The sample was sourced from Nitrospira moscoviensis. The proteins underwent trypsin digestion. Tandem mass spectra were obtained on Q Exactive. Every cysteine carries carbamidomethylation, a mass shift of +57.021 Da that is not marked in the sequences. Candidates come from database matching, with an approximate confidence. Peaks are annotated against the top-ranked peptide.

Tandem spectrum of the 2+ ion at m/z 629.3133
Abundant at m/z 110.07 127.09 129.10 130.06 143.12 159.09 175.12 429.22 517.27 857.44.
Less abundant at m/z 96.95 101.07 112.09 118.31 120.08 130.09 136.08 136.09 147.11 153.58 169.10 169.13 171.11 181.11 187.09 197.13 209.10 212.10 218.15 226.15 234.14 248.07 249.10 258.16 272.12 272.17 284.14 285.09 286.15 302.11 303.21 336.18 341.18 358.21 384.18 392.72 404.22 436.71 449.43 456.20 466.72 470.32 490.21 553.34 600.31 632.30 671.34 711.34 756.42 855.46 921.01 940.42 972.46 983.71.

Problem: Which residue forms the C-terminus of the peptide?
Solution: The residue is lysine (K).

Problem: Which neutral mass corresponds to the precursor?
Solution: M = (m/z − 1.00728) × 2 = 1256.612 Da.

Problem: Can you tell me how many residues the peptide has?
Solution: Residues: 10.

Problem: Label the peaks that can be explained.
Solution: 129.10 y1-18, 130.09 y1-17, 147.11 y1, 159.09 imm W, 234.14 y2, 258.16 a2, 286.15 b2, 341.18 DPK internal, 429.22 y7^2, 456.20 DPKD internal, 517.27 y4, 632.30 y5, 711.34 PKDPWS internal, 857.44 y7, 972.46 y8

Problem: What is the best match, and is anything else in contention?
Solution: VWDPKDPWSK [confident, 99%]

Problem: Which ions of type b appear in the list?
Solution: b2.